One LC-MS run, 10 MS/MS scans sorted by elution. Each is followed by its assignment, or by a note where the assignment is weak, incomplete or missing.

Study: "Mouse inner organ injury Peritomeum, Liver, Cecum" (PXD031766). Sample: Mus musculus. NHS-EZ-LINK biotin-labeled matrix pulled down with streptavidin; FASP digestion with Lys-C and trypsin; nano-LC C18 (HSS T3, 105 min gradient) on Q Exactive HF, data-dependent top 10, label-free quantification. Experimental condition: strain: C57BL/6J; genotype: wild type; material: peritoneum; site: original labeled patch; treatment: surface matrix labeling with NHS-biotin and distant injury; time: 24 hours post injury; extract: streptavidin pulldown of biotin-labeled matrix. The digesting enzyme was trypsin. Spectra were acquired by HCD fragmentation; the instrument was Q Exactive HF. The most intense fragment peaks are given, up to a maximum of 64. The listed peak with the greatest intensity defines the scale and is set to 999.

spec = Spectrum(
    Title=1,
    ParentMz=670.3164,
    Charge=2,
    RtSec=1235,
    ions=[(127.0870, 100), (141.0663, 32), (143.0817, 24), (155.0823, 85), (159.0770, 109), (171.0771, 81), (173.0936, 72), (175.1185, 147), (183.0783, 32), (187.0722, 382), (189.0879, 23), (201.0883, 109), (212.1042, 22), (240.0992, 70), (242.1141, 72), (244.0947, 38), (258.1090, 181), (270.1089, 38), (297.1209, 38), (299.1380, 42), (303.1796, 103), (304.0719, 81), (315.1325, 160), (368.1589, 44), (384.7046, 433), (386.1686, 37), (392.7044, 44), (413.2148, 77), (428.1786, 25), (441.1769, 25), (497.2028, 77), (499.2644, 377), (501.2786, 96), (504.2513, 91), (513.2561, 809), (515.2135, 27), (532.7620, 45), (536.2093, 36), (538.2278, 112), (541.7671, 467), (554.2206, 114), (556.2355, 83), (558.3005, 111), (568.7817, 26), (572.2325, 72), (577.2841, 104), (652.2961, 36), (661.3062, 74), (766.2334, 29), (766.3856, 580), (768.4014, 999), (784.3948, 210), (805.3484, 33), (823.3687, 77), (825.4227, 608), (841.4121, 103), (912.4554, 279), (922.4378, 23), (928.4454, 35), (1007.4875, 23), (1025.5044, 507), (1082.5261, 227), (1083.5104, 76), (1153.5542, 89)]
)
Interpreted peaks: y8+ = 768.4014 | y11++ = 513.2561 | y9+ = 825.4227 | y11+ = 1025.5044 | y12++ = 541.7671 | y8++ = 384.7046 | b2+ = 187.0722 | y10+ = 912.4554 | y12+ = 1082.5261 | b3+ = 258.1090 | b4+ = 315.1325 | y1+ = 175.1185 | b7-H2O+ = 554.2206 | y6+ = 558.3005 | int EA = 201.0883 | a2+ = 159.0770 | y13++ = 577.2841 | y3+ = 303.1796 | int GP-CO = 127.0870 | y5+ = 501.2786 | y11-H2O++ = 504.2513 | y13+ = 1153.5542 | int GP = 155.0823 | int GP[Oxidation] = 171.0771 | b6-H2O+ = 497.2028 | y9++ = 413.2148 | precursor-H2O++ = 661.3062 | b7+ = 572.2325 | int EA-CO = 173.0936 | int AGP[Oxidation] = 242.1141 | b3-H2O+ = 240.0992 | y12-H2O++ = 532.7620 | b4-H2O+ = 297.1209 | int EA-H2O = 183.0783 | b6+ = 515.2135 | b5+ = 428.1786 | int GP[Oxidation]-CO = 143.0817 | y11-H2O+ = 1007.4875
Rank 1: GEAGP[Oxidation]SGPP[Oxidation]GPTGAR 0.70; else anything else 0.30

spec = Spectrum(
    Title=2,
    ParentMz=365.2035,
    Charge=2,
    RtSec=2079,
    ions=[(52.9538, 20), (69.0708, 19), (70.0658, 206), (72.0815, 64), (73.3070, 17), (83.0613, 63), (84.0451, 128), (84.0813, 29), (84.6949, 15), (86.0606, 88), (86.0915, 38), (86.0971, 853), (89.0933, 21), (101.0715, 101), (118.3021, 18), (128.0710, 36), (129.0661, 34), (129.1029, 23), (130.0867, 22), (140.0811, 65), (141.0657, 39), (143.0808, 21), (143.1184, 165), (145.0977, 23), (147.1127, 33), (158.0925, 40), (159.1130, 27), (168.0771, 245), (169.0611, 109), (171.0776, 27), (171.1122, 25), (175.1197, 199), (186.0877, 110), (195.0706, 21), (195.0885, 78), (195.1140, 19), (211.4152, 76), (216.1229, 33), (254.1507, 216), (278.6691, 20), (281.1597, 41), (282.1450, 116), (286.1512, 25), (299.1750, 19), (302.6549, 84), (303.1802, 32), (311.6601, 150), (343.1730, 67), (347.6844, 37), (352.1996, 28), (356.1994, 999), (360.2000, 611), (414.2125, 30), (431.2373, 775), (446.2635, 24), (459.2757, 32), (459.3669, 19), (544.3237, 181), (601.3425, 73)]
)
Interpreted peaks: precursor-H2O++ = 356.1994 | imm. L/I = 86.0971 | y4+ = 431.2373 | y3+ = 360.2000 | b2-H2O+ = 168.0771 | y1+ = 175.1197 | y5+ = 544.3237 | int GI-CO = 143.1184 | imm. Q-NH3 = 84.0451 | b3-NH3+ = 282.1450 | b2+ = 186.0877 | b2-NH3+ = 169.0611 | a1+ = 101.0715 | y6+ = 601.3425 | y3-NH3+ = 343.1730 | b3-H2O+ = 281.1597 | a2+ = 158.0925 | int AG = 129.0661 | y4++ = 216.1229 | y2+ = 303.1802 | y4-NH3+ = 414.2125 | b4-H2O+ = 352.1996 | int GI = 171.1122 | y2-NH3+ = 286.1512 | b3+ = 299.1750
Rank 1: QGIAGQR 0.50; else QGLAGQR 0.50
These differ only by I and L, which have the same mass.

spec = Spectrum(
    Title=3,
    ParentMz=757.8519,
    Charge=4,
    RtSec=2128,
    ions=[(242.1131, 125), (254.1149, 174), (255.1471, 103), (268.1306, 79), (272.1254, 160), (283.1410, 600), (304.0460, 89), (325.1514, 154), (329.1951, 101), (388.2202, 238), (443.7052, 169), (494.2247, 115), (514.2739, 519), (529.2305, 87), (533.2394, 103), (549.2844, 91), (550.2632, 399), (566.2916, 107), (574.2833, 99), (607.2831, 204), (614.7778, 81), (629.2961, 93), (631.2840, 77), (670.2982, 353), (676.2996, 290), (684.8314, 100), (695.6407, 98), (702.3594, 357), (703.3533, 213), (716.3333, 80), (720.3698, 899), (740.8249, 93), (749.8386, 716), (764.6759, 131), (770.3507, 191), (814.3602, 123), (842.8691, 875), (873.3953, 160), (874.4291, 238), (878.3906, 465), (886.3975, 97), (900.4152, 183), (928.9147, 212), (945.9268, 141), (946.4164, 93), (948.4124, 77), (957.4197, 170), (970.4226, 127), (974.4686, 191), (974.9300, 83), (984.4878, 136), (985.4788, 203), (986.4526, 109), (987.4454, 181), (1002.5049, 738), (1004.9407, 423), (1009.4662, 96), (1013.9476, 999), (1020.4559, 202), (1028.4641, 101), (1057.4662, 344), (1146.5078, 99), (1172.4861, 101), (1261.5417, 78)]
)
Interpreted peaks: y21++ = 1013.9476 | b8+ = 720.3698 | y17++ = 842.8691 | b11+ = 1002.5049 | y15++ = 749.8386 | int GPQ = 283.1410 | y5+ = 514.2739 | y18++ = 878.3906 | y21-H2O++ = 1004.9407 | b6+ = 550.2632 | b8-H2O+ = 702.3594 | y11+ = 1057.4662 | y21+++ = 676.2996 | b10+ = 874.4291 | b8-NH3+ = 703.3533 | y19++ = 928.9147 | b7+ = 607.2831 | b11-NH3+ = 985.4788 | y24+++ = 770.3507 | int P[Oxidation]GT-H2O = 254.1149 | y20++ = 957.4197 | y9++ = 443.7052 | int P[Oxidation]GT = 272.1254 | b4+ = 325.1514 | b11-H2O+ = 984.4878 | int QP[Oxidation] = 242.1131 | y16++ = 814.3602 | b21++ = 986.4526 | int P[Oxidation]GPQGL = 566.2916 | b6-NH3+ = 533.2394 | y3+ = 329.1951 | y12+ = 1172.4861 | y24-NH3++ = 1146.5078 | y9+ = 886.3975 | y6+ = 629.2961 | y15-H2O++ = 740.8249 | y11++ = 529.2305 | y7+ = 716.3333 | b3+ = 268.1306 | y20-H2O++ = 948.4124
Rank 1: GPP[Oxidation]GPQGLPGQP[Oxidation]GTAGEP[Oxidation]GRDGNP[Oxidation]GSDGQPGR 0.70; else anything else 0.30

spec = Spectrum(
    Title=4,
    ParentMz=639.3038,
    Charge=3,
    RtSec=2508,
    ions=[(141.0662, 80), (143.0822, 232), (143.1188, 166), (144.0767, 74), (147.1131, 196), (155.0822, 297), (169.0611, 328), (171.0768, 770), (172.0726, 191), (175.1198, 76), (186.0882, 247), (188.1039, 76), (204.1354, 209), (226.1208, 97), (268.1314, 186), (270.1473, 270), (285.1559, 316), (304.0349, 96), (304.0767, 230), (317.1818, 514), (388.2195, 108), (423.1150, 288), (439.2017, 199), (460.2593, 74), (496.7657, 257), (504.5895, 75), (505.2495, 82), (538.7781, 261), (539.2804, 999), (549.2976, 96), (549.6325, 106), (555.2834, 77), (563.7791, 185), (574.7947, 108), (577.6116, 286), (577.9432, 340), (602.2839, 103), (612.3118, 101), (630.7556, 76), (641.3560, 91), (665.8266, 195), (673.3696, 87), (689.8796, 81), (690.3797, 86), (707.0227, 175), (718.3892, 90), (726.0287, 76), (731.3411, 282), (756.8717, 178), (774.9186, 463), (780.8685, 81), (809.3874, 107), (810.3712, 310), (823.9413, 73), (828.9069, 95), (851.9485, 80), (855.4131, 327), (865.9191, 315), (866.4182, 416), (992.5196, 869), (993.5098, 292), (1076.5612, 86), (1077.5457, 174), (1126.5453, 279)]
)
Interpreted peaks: y3+ = 317.1818 | y18++ iso1 = 866.4182 | y18+++ iso1 = 577.9432 | b2-NH3+ = 169.0611 | y18++ = 865.9191 | y18+++ = 577.6116 | y8+ = 731.3411 | y12+ = 1126.5453 | int P[Oxidation]GV = 270.1473 | b2+ = 186.0882 | y2+ = 204.1354 | y1+ = 147.1131 | y14++ = 665.8266 | int P[Oxidation]GP = 268.1314 | y12++ = 563.7791 | y4+ = 388.2195 | y17++ = 809.3874 | y16++ = 780.8685
Rank 1: GQP[Oxidation]GVMGFP[Oxidation]GPKGNDGAP[Oxidation]GK 0.70; else anything else 0.30

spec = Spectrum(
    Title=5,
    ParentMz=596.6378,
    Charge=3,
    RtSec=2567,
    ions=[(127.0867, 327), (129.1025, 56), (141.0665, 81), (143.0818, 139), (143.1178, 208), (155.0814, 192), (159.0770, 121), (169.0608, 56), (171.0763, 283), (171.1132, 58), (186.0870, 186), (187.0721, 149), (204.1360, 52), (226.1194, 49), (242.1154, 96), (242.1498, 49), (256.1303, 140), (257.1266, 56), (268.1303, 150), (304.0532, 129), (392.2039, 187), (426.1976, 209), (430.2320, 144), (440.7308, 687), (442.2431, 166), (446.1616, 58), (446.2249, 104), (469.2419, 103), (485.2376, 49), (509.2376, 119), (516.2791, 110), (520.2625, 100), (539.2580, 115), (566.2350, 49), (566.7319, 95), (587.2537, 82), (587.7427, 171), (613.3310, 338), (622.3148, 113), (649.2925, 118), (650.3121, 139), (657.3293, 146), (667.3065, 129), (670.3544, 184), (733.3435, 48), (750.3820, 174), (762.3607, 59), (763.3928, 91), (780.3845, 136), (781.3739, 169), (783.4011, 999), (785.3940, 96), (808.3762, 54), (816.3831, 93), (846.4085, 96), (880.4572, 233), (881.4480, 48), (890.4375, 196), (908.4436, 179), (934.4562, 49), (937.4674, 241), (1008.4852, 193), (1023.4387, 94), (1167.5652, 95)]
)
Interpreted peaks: y9+ = 783.4011 | y10++ = 440.7308 | y7+ = 613.3310 | int GP-CO = 127.0867 | int P[Oxidation]G = 171.0763 | y11+ = 937.4674 | y10+ = 880.4572 | b5+ = 426.1976 | int GI-CO = 143.1178 | b11-H2O+ = 890.4375 | int GP = 155.0814 | y9++ = 392.2039 | y8+ = 670.3544 | b11+ = 908.4436 | int GPP[Oxidation] = 268.1303 | b3+ = 256.1303 | int AA = 143.0818 | b9+ = 780.3845 | b8+ = 667.3065 | b2+ = 159.0770 | int PP[Oxidation]GPSG = 509.2376 | b8-H2O+ = 649.2925 | y6+ = 516.2791 | y11++ = 469.2419 | int GPS = 242.1154 | b2-H2O+ = 141.0665 | int GI = 171.1132 | y1-H2O+ = 129.1025 | int GAAG = 257.1266 | y2+ = 204.1360 | int AGP = 226.1194 | int GIA = 242.1498
Rank 1: TGPP[Oxidation]GPSGIAGPP[Oxidation]GPP[Oxidation]GAAGK 0.70; else anything else 0.30

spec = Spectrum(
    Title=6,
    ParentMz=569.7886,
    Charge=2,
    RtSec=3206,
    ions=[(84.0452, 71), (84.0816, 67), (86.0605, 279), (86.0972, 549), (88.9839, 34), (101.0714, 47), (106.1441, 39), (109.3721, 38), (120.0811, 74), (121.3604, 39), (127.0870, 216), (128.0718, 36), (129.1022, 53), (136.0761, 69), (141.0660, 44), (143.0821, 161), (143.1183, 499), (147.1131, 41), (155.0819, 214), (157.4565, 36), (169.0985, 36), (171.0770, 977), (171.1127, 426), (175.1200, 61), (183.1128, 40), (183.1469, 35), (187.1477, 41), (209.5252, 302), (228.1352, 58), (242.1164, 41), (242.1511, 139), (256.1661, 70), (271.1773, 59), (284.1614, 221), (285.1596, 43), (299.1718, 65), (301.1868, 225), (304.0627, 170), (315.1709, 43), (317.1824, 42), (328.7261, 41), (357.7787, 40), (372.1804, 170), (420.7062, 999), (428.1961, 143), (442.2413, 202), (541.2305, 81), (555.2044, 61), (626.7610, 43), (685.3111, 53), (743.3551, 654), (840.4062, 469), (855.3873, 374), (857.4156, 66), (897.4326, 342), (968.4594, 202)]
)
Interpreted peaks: y8++ = 420.7062 | int P[Oxidation]G = 171.0770 | y7+ = 743.3551 | imm. L/I = 86.0972 | a2+ = 143.1183 | y8+ = 840.4062 | b2+ = 171.1127 | y9+ = 897.4326 | int GP-CO = 127.0870 | int GP = 155.0819 | y10+ = 968.4594 | y4+ = 442.2413 | y7++ = 372.1804 | int P[Oxidation]G-CO = 143.0821 | b3+ = 242.1511 | b4+ = 299.1718 | y1+ = 175.1200 | a4+ = 271.1773
Rank 1: GLAGPP[Oxidation]GMP[Oxidation]GPR 0.60; else GLAGPPGM[Oxidation]P[Oxidation]GPR 0.10; else anything else 0.30
The peaks do not settle the modification site.

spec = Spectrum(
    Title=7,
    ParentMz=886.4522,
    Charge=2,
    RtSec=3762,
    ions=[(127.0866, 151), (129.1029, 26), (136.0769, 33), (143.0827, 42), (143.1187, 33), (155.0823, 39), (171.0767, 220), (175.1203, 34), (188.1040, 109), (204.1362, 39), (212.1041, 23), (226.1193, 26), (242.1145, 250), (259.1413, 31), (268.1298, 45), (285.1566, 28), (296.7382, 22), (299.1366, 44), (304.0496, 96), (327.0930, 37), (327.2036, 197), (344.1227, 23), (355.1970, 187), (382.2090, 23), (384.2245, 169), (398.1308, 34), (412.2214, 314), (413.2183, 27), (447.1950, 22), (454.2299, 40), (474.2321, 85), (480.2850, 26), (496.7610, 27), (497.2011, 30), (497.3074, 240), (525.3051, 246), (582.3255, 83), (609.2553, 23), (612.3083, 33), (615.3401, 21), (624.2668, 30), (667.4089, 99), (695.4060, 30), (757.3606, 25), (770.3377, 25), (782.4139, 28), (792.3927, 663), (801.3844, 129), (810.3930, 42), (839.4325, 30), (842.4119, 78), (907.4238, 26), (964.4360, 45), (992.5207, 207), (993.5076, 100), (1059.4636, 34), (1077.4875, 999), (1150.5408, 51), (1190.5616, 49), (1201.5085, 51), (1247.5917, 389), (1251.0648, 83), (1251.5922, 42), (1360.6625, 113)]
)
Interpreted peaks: y11+ = 1077.4875 | y8+ = 792.3927 | y13+ = 1247.5917 | b5+ = 412.2214 | int P[Oxidation]GA = 242.1145 | b6+ = 525.3051 | a6+ = 497.3074 | int P[Oxidation]G = 171.0767 | int LP[Oxidation]GA = 355.1970 | a5+ = 384.2245 | int GP-CO = 127.0866 | y17++ = 801.3844 | y14+ = 1360.6625 | b7+ = 582.3255 | y12+ = 1190.5616 | int P[Oxidation]GP = 268.1298 | y10+ = 964.4360 | int P[Oxidation]G-CO = 143.0827 | y4+ = 454.2299 | int GP = 155.0823 | y2+ = 204.1362 | y11-H2O+ = 1059.4636 | a2+ = 143.1187 | imm. Y = 136.0769 | b8+ = 695.4060 | int GPA = 226.1193 | y1-H2O+ = 129.1029 | y9+ = 907.4238
Rank 1: GLP[Oxidation]GAIGLP[Oxidation]GDP[Oxidation]GPASYGK 0.35; else anything else 0.65

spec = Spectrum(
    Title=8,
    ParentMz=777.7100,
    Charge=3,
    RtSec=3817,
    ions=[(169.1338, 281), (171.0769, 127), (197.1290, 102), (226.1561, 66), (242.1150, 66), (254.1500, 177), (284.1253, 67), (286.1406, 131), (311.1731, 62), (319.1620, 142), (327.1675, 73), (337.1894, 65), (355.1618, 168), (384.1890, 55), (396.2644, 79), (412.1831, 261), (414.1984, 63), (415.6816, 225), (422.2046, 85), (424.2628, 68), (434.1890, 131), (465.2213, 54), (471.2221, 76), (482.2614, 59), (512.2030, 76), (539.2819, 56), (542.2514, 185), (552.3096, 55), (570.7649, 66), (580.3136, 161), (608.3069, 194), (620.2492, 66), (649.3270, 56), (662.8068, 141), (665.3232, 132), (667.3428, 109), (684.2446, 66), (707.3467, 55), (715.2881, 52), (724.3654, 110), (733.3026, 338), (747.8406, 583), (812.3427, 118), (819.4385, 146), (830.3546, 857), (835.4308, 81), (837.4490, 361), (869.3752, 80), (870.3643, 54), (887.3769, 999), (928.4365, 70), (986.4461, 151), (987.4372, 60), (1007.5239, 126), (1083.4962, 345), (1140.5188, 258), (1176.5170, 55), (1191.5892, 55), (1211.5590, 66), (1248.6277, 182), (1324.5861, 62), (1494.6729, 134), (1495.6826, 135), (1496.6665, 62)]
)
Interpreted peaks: y9+ = 887.3769 | y8+ = 830.3546 | y16++ = 747.8406 | b9+ = 837.4490 | y11+ = 1083.4962 | y7+ = 733.3026 | int PV-CO = 169.1338 | int P[Oxidation]GP[Oxidation]AG = 412.1831 | y12+ = 1140.5188 | y8++ = 415.6816 | y11++ = 542.2514 | b14+ = 1248.6277 | int GPV = 254.1500 | int P[Oxidation]GP[Oxidation]A = 355.1618 | y10+ = 986.4461 | b9-H2O+ = 819.4385 | y3+ = 319.1620 | y14++ = 662.8068 | y16+ iso1 = 1495.6826 | y16+ = 1494.6729 | y4+ = 434.1890 | b3+ = 286.1406 | int P[Oxidation]G = 171.0769 | b11+ = 1007.5239 | y8-H2O+ = 812.3427 | b8+ = 724.3654 | b7+ = 667.3428 | int PV = 197.1290 | b5+ = 471.2221 | int PP[Oxidation]GED = 512.2030 | int P[Oxidation]GP[Oxidation] = 284.1253 | y12++ = 570.7649 | y13+ = 1211.5590 | int GP[Oxidation]A = 242.1150 | y6+ = 620.2492 | b4+ = 414.1984 | int GPVG = 311.1731 | b7-H2O+ = 649.3270 | y7-H2O+ = 715.2881
Rank 1: DGLQGPVGLP[Oxidation]GP[Oxidation]AGPVGPP[Oxidation]GEDGDK 0.75; else anything else 0.25

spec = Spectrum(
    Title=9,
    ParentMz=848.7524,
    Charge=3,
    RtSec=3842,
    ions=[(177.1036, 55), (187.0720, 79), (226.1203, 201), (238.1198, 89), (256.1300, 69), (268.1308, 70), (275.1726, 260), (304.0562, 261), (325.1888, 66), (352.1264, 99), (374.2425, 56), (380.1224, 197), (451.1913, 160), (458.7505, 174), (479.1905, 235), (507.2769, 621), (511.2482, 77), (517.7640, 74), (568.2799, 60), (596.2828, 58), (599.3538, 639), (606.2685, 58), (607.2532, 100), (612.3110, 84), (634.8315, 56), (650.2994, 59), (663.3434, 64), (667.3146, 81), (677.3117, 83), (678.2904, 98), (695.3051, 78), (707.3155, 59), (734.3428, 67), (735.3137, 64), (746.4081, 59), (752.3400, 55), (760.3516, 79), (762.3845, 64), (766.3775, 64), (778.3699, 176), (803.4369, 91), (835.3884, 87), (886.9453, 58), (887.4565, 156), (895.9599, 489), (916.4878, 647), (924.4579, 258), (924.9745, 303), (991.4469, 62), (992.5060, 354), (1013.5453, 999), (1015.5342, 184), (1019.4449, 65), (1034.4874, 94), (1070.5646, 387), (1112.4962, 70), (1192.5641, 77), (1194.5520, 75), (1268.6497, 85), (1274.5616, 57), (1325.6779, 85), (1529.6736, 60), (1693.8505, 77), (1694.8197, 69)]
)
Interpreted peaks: y11+ = 1013.5453 | y10+ = 916.4878 | y7+ = 599.3538 | y11++ = 507.2769 | y12+ = 1070.5646 | y3+ = 275.1726 | int AGP = 226.1203 | y10++ = 458.7505 | y9+ = 803.4369 | int GPT-H2O = 238.1198 | y14+ = 1268.6497 | y15+ = 1325.6779 | b9-H2O+ = 695.3051 | int PTGPTG = 511.2482 | int GPP[Oxidation] = 268.1308 | int GPT = 256.1300 | int PGAV = 325.1888 | y17++ = 762.3845 | y15++ = 663.3434 | y8+ = 746.4081 | y14++ = 634.8315 | y4+ = 374.2425 | b10-H2O+ = 752.3400
Rank 1: GNDGAVGAAGPPGPTGPTGPP[Oxidation]GFPGAVGAK 0.40; else anything else 0.60

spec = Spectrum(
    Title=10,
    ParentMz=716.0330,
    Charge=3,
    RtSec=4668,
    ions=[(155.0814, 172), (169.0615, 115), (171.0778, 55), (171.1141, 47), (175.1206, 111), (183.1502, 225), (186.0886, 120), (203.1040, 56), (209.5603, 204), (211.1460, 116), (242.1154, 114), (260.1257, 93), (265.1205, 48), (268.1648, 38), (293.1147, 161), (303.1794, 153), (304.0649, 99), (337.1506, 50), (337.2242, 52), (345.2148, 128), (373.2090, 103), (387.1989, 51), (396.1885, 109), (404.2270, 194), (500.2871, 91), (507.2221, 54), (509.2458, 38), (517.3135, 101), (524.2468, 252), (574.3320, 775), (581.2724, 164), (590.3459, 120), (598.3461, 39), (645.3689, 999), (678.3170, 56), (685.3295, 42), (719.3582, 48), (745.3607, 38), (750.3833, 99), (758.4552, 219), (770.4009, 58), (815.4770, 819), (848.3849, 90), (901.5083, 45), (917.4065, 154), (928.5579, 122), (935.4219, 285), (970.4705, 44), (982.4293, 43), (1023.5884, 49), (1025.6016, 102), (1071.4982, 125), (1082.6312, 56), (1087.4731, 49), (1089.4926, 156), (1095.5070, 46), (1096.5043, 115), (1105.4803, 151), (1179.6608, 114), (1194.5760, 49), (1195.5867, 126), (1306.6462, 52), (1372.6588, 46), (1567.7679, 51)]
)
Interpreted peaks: y7+ = 645.3689 | y9+ = 815.4770 | y6+ = 574.3320 | b11+ = 935.4219 | b6+ = 524.2468 | y8+ = 758.4552 | y4+ = 404.2270 | b2+ = 155.0814 | b7+ = 581.2724 | b11-H2O+ = 917.4065 | y3+ = 303.1794 | b13+ = 1105.4803 | y10+ = 928.5579 | int QG = 186.0886 | int P[Oxidation]GA = 242.1154 | y1+ = 175.1206 | b5+ = 396.1885 | y5+ = 517.3135 | y5-NH3+ = 500.2871 | b10+ = 848.3849 | b8+ = 678.3170 | int P[Oxidation]G = 171.0778 | b6-NH3+ = 507.2221 | y4-NH3+ = 387.1989 | y11-H2O+ = 1023.5884 | b13-H2O+ = 1087.4731 | int LG = 171.1141
Rank 1: GPP[Oxidation]GAQGPP[Oxidation]GSP[Oxidation]GP[Oxidation]LGIAGLTGAR 0.60; else GPP[Oxidation]GAQGP[Oxidation]P[Oxidation]GSP[Oxidation]GPLGIAGLTGAR 0.05; else anything else 0.35
The peaks do not settle the modification site.